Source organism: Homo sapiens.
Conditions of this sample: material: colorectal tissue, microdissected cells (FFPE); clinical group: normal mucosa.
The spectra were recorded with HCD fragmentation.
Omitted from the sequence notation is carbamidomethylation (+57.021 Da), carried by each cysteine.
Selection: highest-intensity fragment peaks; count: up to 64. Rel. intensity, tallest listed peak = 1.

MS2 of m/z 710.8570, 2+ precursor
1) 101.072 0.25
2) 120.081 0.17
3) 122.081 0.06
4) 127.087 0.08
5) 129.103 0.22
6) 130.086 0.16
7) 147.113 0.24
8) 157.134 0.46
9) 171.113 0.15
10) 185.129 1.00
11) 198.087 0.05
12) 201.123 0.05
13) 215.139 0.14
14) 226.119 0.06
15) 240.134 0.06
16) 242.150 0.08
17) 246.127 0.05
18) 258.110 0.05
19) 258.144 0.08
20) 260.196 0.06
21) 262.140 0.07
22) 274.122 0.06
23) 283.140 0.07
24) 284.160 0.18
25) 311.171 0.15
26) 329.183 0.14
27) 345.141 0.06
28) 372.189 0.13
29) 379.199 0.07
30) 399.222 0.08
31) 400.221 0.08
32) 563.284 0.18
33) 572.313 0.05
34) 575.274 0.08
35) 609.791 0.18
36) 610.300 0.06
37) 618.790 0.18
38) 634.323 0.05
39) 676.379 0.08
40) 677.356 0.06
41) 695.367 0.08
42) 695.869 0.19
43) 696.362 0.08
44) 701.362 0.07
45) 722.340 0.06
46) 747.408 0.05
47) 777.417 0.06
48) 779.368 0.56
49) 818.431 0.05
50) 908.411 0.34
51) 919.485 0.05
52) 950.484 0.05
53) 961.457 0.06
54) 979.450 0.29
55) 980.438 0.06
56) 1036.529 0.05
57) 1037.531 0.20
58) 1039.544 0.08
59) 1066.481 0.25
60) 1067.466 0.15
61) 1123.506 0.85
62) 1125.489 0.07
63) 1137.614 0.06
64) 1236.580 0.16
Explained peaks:
* 147.113 = y1 +K
* 262.140 = y2 +D
* 575.274 = y5 +NQA
* 722.340 = y6 +F
* 779.368 = y7 +G
* 908.411 = y8 +E
* 979.450 = y9 +A
* 1066.481 = y10 +S
* 1123.506 = y11 +G
* 1236.580 = y12 +I
* 618.790 = y12^2
* 185.129 = b2 +IA
* 129.103 = y1-18
* 130.086 = y1-17
* 609.791 = y12-18^2
* 157.134 = a2
* 171.113 = internal IG
* 240.134 = internal IGS-18
* 242.150 = internal AIG
* 258.110 = internal AEG
* 258.144 = internal IGS
* 329.183 = internal AIGS
* 345.141 = internal GSAE
* 101.072 = imm(Q)
* 120.081 = imm(F)
ID: IAIGSAEGFNQADK (0.99)
Protein's organism: Homo sapiens; Neutral mass: 1419.699 Da; Residues whose order the peaks leave open: I1-A2, N10-A12